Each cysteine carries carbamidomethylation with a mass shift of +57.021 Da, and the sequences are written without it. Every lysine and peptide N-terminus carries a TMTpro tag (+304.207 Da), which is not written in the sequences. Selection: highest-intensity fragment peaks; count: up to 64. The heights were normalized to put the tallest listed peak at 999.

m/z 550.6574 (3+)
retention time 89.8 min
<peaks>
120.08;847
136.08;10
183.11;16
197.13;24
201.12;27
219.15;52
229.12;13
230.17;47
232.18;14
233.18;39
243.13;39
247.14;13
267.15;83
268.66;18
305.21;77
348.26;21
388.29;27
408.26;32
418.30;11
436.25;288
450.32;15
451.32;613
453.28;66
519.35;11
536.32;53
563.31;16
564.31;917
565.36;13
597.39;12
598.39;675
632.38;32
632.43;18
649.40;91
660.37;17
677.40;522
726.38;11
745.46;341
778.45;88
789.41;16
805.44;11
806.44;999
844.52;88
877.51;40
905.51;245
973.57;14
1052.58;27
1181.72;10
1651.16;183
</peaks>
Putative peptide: MQIEVFFK 99%
Theoretical neutral mass: 1648.9508 Da; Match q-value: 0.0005
Peaks accounted for:
<peaks>
120.08;847 imm F
136.08;10 ?
183.11;16 ?
197.13;24 ?
201.12;27 internal-EV-CO
219.15;52 internal-VF-CO
229.12;13 internal-EV
230.17;47 ?
232.18;14 ?
233.18;39 ?
243.13;39 internal-IE
247.14;13 internal-VF
267.15;83 ?
268.66;18 ?
305.21;77 intact tag
348.26;21 ?
388.29;27 ?
408.26;32 a1
418.30;11 ?
436.25;288 b1
450.32;15 ?
451.32;613 y1
453.28;66 ?
519.35;11 ?
536.32;53 a2
563.31;16 ?
564.31;917 b2
565.36;13 ?
597.39;12 ?
598.39;675 y2
632.38;32 ?
632.43;18 ?
649.40;91 a3
660.37;17 b3-NH3
677.40;522 b3
726.38;11 ?
745.46;341 y3
778.45;88 a4
789.41;16 b4-NH3
805.44;11 ?
806.44;999 b4
844.52;88 y4
877.51;40 a5
905.51;245 b5
973.57;14 y5
1052.58;27 b6
1181.72;10 ?
1651.16;183 ?
</peaks>

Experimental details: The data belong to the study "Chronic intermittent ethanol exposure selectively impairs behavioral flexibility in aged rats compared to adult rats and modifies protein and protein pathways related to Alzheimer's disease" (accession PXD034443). Organism(s): Rattus norvegicus. Sample details: material: hippocampus; time: aged (70 weeks old at start); tmt mix: ethanol gavage and water gavage rats; fraction: 5. enzyme=trypsin. The peptides were measured on Q Exactive HF.